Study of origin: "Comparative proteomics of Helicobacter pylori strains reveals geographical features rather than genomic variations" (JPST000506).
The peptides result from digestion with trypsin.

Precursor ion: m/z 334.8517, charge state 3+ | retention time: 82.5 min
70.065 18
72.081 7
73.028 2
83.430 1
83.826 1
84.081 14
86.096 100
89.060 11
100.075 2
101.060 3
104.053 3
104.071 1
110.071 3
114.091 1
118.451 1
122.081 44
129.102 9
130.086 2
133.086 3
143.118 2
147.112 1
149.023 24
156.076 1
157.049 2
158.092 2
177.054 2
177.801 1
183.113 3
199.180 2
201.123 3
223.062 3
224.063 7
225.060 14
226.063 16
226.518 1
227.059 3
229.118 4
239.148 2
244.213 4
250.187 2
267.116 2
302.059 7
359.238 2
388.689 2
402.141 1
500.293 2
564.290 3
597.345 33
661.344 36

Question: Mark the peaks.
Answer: 147.112 = y1; 564.290 = y4; 661.344 = y5; 388.689 = y6(2+); 129.102 = y1-18; 130.086 = y1-17; 500.293 = y4-64; 597.345 = y5-64; 199.180 = a2; 201.123 = LD-28 internal; 229.118 = LD internal; 70.065 = immonium P; 84.081 = immonium K-17; 86.096 = immonium L/I; 104.053 = immonium M

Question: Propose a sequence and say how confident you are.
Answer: ILDPNM(+15.99)RK (0.95)